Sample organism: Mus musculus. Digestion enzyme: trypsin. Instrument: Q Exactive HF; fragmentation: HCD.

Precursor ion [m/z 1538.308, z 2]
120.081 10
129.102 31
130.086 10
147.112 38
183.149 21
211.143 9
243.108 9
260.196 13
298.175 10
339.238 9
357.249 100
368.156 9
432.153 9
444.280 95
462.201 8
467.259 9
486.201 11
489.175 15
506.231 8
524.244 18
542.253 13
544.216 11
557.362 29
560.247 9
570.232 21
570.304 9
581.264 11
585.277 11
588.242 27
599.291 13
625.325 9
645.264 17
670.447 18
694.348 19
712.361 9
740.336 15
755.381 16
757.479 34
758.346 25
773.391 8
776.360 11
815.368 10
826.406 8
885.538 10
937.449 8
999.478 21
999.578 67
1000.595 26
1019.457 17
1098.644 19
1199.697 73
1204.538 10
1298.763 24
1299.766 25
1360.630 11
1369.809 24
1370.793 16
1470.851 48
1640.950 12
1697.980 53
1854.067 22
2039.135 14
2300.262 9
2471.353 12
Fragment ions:
- 147.112: y1 +K
- 260.196: y2 +L
- 357.249: y3 +P
- 444.280: y4 +S
- 557.362: y5 +L
- 670.447: y6 +L
- 757.479: y7 +S
- 885.538: y8 +Q
- 999.578: y9 +N
- 1098.644: y10 +V
- 1199.697: y11 +T
- 1298.763: y12 +V
- 1369.809: y13 +A
- 1470.851: y14 +T
- 1640.950: y16 +GI
- 1697.980: y17 +G
- 1854.067: y19 +GV
- 2039.135: y22 +GGA
- 2300.262: y25 +GGF
- 776.360: b9
- 129.102: y1-H2O
- 130.086: y1-NH3
- 339.238: y3-H2O
- 432.153: b5-H2O
- 489.175: b6-H2O
- 542.253: b7-CH4SO
- 588.242: b7-H2O
- 645.264: b8-H2O
- 712.361: b9-CH4SO
- 758.346: b9-H2O
- 815.368: b10-H2O
- 826.406: b11-CH4SO
- 1019.457: b12-H2O
- 1204.538: b15-H2O
- 1360.630: b17-H2O
- 183.149: int(PL-CO)
- 211.143: int(PL)
- 243.108: int(NQ)
- 298.175: int(LSP)
- 120.081: Imm-F
- 1299.766: y12 M+1
Sequence: GSM(ox)GTGVGLGGFGGAGVGGITAVTVNQSLLSPLK (99%)
Mods: oxidation on M3; Calculated monoisotopic mass: 3074.6070 Da; Matched intensity: 77%; Cleavages seen: 19 of 33; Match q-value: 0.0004; Protein match: Keratin, type II cytoskeletal 8 (Krt8, P11679); Species: Mus musculus; Measured neutral mass: 3074.601 Da